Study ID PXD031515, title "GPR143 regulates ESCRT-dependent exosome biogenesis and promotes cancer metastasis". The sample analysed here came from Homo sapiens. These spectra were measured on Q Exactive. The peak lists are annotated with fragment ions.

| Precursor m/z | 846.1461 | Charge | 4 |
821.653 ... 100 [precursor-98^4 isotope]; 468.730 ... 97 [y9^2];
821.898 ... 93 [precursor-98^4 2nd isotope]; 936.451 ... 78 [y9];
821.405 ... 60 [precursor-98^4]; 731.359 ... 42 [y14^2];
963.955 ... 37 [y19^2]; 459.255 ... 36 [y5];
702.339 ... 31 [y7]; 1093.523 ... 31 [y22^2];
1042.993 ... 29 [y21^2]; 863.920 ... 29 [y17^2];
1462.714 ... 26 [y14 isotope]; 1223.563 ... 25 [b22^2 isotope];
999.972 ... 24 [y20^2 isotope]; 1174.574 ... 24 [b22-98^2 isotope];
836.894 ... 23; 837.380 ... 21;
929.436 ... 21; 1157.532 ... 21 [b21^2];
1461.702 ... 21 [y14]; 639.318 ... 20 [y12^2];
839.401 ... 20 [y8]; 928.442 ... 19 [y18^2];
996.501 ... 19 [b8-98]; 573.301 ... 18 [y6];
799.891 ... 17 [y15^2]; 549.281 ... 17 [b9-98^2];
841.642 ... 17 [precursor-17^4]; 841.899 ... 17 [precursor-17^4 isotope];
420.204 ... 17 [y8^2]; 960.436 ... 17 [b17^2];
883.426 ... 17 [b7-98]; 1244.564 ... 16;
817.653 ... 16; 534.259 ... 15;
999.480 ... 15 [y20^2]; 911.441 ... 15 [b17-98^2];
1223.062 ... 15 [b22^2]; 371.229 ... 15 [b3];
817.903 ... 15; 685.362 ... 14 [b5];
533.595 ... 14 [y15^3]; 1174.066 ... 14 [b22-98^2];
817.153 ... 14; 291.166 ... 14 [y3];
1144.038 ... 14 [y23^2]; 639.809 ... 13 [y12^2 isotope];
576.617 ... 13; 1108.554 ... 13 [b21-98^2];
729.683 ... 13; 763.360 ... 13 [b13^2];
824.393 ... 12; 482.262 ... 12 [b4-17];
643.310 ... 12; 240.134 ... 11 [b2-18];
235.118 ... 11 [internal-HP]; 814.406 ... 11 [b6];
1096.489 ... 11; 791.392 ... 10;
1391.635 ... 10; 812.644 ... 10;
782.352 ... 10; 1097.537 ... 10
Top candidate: KEIQWES[+79.9663]LTTSAAEGAHPSPLMPHENPASGK as its M+1 isotope (95%)
Modifications: phosphorylation on S7
Calculated monoisotopic mass: 3379.5544 Da
Intensity explained: 83%
Bonds covered: 20 of 30
From protein: G-protein coupled receptor 143 (GPR143, P51810)
Residues: 325-355
Precursor neutral mass: 3380.555 Da (M+1 peak)